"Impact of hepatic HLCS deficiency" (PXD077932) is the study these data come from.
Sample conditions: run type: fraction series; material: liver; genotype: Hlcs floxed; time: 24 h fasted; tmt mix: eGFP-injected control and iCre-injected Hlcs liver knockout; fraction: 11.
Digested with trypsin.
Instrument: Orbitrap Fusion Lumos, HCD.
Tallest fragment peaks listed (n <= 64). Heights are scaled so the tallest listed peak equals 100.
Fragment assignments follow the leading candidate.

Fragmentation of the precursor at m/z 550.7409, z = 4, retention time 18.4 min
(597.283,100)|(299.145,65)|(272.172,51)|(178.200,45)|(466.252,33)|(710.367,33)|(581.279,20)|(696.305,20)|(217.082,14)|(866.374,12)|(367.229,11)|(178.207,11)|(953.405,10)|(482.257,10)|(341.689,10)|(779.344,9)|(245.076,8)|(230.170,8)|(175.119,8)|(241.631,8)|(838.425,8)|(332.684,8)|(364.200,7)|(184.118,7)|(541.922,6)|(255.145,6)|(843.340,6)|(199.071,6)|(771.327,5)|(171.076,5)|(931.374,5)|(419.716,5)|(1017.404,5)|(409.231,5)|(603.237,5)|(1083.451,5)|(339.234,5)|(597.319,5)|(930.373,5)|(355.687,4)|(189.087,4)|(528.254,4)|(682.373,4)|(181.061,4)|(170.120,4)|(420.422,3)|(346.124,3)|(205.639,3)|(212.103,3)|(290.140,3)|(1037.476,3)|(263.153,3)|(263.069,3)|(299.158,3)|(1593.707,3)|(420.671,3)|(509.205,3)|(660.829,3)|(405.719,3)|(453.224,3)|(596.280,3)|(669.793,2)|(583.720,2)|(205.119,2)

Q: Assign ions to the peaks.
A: 175.12 y1, 272.17 y2, 409.23 y3, 205.12 y3 2+, 466.25 y4, 581.28 y5, 696.31 y6, 843.34 y7, 930.37 y8, 1017.40 y9, 509.21 y9 2+, 367.23 b1, 184.12 b1 2+, 482.26 b2, 241.63 b2 2+, 597.28 b3, 299.15 b3 2+, 710.37 b4, 355.69 b4 2+, 838.43 b5, 419.72 b5 2+, 255.15 y2-NH3, 779.34 y7-CH4SO, 866.37 y8-CH4SO, 953.41 y9-CH4SO, 290.14 b3-H2O 2+, 1037.48 b7-NH3, 339.23 a1, 682.37 a4, 189.09 internal-TD-CO, 199.07 internal-TD-H2O, 217.08 internal-TD, 245.08 internal-DE, 263.07 internal-M(ox)D, 346.12 internal-TDE, 230.17 cleaved tag, 931.37 y8 isotope

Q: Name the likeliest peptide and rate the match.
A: (tmt)-HDDLQTDESSM(ox)DDGHPR
Chance of being right: 99%
Next best: n/a